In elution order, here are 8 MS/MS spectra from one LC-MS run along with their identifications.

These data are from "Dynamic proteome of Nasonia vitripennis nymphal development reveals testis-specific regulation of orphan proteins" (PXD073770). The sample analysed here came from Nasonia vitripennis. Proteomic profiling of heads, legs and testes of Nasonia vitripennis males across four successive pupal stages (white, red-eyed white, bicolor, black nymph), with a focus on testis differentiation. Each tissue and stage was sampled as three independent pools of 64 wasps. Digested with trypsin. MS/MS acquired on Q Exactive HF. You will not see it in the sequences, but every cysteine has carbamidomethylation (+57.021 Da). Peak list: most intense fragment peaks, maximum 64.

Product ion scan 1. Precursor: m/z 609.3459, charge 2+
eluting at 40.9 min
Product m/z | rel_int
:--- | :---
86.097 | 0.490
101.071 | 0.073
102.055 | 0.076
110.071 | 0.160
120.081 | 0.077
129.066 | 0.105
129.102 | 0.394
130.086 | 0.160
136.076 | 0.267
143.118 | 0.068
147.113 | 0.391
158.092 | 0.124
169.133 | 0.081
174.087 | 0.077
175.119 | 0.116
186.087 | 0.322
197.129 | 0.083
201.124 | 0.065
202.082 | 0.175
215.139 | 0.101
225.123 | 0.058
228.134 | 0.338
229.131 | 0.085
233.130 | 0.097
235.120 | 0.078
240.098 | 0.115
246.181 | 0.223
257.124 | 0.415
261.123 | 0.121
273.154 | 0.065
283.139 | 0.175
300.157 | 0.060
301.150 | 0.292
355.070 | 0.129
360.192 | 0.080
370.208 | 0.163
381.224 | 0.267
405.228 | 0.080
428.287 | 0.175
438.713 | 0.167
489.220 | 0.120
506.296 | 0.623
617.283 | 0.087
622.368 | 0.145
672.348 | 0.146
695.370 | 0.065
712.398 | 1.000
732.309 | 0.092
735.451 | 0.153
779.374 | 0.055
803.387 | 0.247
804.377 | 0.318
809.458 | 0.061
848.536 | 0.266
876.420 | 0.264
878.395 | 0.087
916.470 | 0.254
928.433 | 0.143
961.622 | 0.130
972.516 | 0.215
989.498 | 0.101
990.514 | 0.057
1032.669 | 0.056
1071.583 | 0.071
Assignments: imm. L/I = 86.10; imm. E = 102.06; y1-H2O = 129.10; y1-NH3 = 130.09; imm. Y = 136.08; y1 = 147.11; y2 = 246.18; internal-PYV = 360.19; b3-H2O = 381.22; b7(2+) = 405.23; y4 = 506.30; b6-NH3 = 695.37; b6 = 712.40; b8 = 972.52; b9 = 1071.58
Possible peptides: {"RIEVVDPYVK": "90%"}
Matched intensity: 39%
Apparently also in the isolation window: NAAIIIGHPALK [z=2] - b2 = 186.09; b3 = 257.12; b4 = 370.21; y4 = 428.29; y6 = 622.37; y7 = 735.45; y8 = 848.54; y9 = 961.62

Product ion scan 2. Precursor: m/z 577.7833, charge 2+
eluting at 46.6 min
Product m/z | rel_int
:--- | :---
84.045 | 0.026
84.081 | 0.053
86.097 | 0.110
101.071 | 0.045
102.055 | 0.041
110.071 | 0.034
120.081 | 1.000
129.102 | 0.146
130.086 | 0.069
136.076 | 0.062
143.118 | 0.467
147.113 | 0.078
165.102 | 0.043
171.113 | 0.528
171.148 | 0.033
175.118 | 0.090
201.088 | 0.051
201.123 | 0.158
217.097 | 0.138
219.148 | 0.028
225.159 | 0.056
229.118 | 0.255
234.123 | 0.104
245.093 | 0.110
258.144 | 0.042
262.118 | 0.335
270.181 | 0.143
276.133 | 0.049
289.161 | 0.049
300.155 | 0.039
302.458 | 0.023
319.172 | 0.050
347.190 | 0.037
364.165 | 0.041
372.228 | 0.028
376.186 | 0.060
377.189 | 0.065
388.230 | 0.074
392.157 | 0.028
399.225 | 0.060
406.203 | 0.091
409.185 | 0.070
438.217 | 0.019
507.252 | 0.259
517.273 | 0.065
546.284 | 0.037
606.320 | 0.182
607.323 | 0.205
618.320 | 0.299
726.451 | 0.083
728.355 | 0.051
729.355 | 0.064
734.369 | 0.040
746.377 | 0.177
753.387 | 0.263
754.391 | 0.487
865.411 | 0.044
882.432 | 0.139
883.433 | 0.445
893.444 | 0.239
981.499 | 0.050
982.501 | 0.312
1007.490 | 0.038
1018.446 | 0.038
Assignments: imm. E-H2O = 84.05; imm. Q = 101.07; imm. E = 102.06; imm. F = 120.08; y1 = 175.12; a2 = 234.12; b2-NH3 = 245.09; b2 = 262.12; y2 = 289.16; y3 = 388.23; b3-NH3 = 392.16; b3 = 409.19; y7-H2O(2+) = 438.22; y4 = 517.27; y5 = 618.32; y6-NH3 = 729.36; y6 = 746.38; y7 = 893.44; y8 = 1007.49
Possible peptides: {"FNFQTEVNR": "99%"}
Matched intensity: 34%
Apparently also in the isolation window: AVVEFVTSGSR [z=2] - b2 = 171.11; b3 = 270.18; y3 = 319.17; b4 = 399.23; y4 = 406.20; y5 = 507.25; y6 = 606.32; y7 = 753.39; y8 = 882.43; y9 = 981.50

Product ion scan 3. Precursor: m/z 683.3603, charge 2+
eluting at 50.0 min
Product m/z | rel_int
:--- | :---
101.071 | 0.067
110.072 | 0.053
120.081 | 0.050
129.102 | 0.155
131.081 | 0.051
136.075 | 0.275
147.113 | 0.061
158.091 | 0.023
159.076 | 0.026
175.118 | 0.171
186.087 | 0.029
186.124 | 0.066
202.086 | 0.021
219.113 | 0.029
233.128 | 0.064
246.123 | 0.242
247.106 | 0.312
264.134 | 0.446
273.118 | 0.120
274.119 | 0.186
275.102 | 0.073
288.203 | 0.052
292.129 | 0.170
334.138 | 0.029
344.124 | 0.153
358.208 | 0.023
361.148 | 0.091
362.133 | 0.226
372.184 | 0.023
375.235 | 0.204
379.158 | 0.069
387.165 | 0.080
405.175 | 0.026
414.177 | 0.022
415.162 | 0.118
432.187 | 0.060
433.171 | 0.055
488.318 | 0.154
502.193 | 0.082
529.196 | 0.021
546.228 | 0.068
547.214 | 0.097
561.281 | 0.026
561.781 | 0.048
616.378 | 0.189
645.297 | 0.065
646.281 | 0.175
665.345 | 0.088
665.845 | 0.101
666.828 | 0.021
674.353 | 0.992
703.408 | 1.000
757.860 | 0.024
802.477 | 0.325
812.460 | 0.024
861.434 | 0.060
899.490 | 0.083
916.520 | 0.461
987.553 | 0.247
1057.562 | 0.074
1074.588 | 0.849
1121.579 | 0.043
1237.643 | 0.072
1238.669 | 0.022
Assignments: a1 = 101.07; internal-SA-CO = 131.08; imm. Y = 136.08; y1-NH3 = 158.09; internal-SA = 159.08; y1 = 175.12; internal-AN = 186.09; a2 = 264.13; internal-SAN = 273.12; b2-H2O = 274.12; b2-NH3 = 275.10; y2 = 288.20; b2 = 292.13; y3-NH3 = 358.21; b3-H2O = 361.15; b3-NH3 = 362.13; y3 = 375.24; b3 = 379.16; b4-H2O = 432.19; b4-NH3 = 433.17; y4 = 488.32; b5-H2O = 546.23; b5-NH3 = 547.21; y5 = 616.38; b6-H2O = 645.30; b6-NH3 = 646.28; parent-H2O(2+) = 674.35; y6 = 703.41; y7 = 802.48; y8-NH3 = 899.49; y8 = 916.52; y9 = 987.55; y10-NH3 = 1057.56; y10 = 1074.59; y11 = 1237.64
Possible peptides: {"QYSANVSQLSLR": "99%"}
Matched intensity: 78%

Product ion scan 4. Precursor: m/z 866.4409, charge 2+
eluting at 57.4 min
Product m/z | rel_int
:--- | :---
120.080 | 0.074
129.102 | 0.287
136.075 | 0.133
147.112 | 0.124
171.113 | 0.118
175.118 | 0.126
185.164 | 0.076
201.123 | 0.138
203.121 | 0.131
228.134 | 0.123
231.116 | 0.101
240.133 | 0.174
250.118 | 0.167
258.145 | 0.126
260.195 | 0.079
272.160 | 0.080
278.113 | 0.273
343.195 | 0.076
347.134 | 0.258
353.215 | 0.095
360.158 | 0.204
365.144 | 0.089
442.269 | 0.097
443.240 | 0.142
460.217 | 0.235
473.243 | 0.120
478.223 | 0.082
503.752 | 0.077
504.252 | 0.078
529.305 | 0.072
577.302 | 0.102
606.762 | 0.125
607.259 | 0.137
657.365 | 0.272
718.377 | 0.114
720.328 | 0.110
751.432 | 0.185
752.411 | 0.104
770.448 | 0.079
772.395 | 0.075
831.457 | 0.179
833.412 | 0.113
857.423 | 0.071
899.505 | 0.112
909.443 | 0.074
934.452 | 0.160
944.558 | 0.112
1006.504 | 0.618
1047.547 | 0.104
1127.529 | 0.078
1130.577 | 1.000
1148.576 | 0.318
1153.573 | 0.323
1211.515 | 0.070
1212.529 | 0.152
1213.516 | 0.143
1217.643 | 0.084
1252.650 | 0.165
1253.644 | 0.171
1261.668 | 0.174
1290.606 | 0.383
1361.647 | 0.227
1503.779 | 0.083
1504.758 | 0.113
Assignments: b2 = 171.11; y1 = 175.12; b3-H2O = 240.13; b3 = 258.15; internal-SLA = 272.16; b4-H2O = 353.22; b5 = 442.27; y6 = 720.33; y7 = 833.41; parent-H2O(2+) = 857.42; y8 = 934.45; y10 = 1130.58; y11 = 1290.61; y12 = 1361.65
Possible peptides: {"AVSLACPVTLNTDQSR": "99%"}
Matched intensity: 28%

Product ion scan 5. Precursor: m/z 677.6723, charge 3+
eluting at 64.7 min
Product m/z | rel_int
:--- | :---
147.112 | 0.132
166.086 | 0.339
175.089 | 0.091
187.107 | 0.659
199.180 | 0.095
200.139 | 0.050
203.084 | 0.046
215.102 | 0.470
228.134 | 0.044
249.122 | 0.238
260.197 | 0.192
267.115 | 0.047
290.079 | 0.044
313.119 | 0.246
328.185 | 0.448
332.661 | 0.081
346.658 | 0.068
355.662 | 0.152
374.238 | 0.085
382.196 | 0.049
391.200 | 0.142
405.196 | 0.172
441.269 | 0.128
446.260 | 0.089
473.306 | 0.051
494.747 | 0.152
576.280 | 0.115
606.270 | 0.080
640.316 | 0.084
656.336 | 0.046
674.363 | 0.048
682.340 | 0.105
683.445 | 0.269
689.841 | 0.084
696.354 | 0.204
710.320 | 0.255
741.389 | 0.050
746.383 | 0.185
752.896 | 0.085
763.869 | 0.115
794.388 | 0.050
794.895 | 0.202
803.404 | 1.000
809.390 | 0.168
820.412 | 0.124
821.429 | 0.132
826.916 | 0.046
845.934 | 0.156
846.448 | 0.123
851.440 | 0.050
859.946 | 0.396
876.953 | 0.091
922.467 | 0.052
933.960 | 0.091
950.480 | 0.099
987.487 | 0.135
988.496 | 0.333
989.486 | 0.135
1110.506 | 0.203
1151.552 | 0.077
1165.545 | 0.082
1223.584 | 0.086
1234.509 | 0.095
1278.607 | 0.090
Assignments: y1 = 166.09; a2 = 187.11; internal-LN-CO = 200.14; b2 = 215.10; internal-LN = 228.13; y2-CH4SO = 249.12; y2 = 313.12; b3 = 328.19; b4 = 441.27; parent-CH4SO(3+) = 656.34; b11(2+) = 689.84; b6 = 741.39; b12(2+) = 746.38; b13-NH3(2+) = 794.90; b13(2+) = 803.40; b14-NH3(2+) = 851.44; b14(2+) = 859.95
Possible peptides: {"DVLIYHKQEHDLNIM(+15.99)F": "99%"}
Matched intensity: 46%

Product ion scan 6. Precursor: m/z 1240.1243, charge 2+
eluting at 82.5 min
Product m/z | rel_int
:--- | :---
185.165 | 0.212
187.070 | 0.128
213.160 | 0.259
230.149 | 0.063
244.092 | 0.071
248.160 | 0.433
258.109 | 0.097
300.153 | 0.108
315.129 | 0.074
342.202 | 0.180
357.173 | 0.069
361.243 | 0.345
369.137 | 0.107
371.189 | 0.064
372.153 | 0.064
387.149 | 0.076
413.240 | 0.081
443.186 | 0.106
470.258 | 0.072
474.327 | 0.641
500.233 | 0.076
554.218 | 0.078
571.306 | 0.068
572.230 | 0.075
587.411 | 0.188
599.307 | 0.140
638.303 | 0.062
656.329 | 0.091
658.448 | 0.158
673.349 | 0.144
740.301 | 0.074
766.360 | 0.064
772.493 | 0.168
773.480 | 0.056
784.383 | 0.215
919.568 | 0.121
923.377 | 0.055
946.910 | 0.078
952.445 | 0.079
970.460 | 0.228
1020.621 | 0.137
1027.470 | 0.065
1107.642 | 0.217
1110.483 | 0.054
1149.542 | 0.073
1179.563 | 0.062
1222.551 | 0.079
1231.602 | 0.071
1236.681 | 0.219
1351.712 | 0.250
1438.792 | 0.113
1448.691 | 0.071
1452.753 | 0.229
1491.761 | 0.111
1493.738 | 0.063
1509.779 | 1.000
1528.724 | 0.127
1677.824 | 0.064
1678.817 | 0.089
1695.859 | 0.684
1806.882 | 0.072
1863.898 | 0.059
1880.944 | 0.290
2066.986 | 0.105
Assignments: a2 = 185.17; internal-GE = 187.07; b2 = 213.16; y2-H2O = 230.15; internal-GEG = 244.09; y2 = 248.16; internal-EAG = 258.11; internal-VEA = 300.15; internal-EGQ = 315.13; b3 = 342.20; y3 = 361.24; internal-GEGQ = 372.15; internal-EAGE = 387.15; b4 = 413.24; b5 = 470.26; y4 = 474.33; a6 = 571.31; y5 = 587.41; b6 = 599.31; b7 = 656.33; y6 = 658.45; y7 = 772.49; b8 = 784.38; y8 = 919.57; b9-H2O = 952.45; b9 = 970.46; y9 = 1020.62; b10 = 1027.47; y10 = 1107.64; parent-NH3(2+) = 1231.60; y11 = 1236.68; y12 = 1351.71; y13 = 1452.75; y14-H2O = 1491.76; y14 = 1509.78; y15-H2O = 1677.82; y15-NH3 = 1678.82; y15 = 1695.86; y16-NH3 = 1806.88; y17-NH3 = 1863.90; y17 = 1880.94; y19 = 2066.99
Possible peptides: {"LVEAGEGQWGTDESTFNAILITK": "99%"}
Matched intensity: 82%

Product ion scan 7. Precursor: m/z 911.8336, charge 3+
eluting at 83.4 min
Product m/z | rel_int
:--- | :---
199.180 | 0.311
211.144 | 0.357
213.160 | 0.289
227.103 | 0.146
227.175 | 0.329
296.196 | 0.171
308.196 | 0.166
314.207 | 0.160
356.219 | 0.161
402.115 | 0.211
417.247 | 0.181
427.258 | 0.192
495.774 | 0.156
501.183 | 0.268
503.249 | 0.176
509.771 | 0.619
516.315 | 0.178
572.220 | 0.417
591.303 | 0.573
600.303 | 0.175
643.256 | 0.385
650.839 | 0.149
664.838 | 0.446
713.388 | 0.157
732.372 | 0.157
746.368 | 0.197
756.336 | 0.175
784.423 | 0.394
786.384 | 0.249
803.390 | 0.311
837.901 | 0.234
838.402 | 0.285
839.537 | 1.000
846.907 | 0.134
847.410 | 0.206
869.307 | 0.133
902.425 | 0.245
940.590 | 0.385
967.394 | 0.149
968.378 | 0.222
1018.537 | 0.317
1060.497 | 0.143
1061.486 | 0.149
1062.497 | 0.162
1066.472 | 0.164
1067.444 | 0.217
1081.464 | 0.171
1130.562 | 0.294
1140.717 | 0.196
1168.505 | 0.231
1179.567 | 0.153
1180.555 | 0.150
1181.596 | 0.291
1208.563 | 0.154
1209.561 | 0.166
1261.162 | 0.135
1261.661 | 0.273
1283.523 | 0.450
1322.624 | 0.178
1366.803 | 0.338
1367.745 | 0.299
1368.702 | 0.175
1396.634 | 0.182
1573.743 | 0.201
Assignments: b2 = 213.16; b3-H2O = 296.20; b3 = 314.21; y4 = 417.25; y5 = 516.32; y8 = 839.54; y9 = 940.59; y11 = 1140.72; y24(2+) = 1261.16; y24(2+) 13C = 1261.66; y13 = 1366.80
Possible peptides: {"VLTAESDAFKGFTPESLTPLIVAAQK": "90%"}
Matched intensity: 21%

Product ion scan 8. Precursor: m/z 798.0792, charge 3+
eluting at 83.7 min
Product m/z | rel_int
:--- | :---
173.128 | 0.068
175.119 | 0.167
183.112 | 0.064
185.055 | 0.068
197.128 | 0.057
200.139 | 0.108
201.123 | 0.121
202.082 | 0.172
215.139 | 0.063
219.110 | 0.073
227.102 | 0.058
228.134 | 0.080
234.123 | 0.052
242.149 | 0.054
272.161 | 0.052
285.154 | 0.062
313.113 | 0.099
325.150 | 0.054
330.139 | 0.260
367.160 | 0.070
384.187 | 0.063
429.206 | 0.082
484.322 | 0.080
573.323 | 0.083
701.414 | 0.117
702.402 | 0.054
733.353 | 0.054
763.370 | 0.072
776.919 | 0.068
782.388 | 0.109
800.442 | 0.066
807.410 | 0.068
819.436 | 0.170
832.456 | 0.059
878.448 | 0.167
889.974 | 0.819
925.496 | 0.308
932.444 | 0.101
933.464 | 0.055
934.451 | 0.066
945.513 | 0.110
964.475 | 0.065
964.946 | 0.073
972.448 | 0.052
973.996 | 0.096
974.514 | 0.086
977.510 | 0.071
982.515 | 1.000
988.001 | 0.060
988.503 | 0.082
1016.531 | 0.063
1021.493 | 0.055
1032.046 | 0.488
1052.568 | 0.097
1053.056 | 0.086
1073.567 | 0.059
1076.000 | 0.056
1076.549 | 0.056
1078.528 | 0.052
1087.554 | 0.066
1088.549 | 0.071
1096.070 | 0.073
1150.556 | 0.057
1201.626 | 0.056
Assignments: internal-IS-CO = 173.13; y1 = 175.12; internal-IS-H2O = 183.11; b2-NH3 = 185.06; internal-QV-CO = 200.14; internal-IS = 201.12; b2 = 202.08; internal-PE = 227.10; internal-QV = 228.13; internal-LAG = 242.15; internal-VNA = 285.15; b3-NH3 = 313.11; b3 = 330.14; b4 = 429.21; y6 = 701.41; y13(2+) = 776.92; y14-H2O(2+) = 832.46; y15(2+) = 889.97; y16(2+) = 925.50; y17-NH3(2+) = 974.00; y17(2+) = 982.52; y9 = 1016.53; y18(2+) = 1032.05; y19-NH3(2+) = 1087.55; y19(2+) = 1096.07
Possible peptides: {"SNQVNAPEYLFLISDLAGERR": "90%"}
Matched intensity: 62%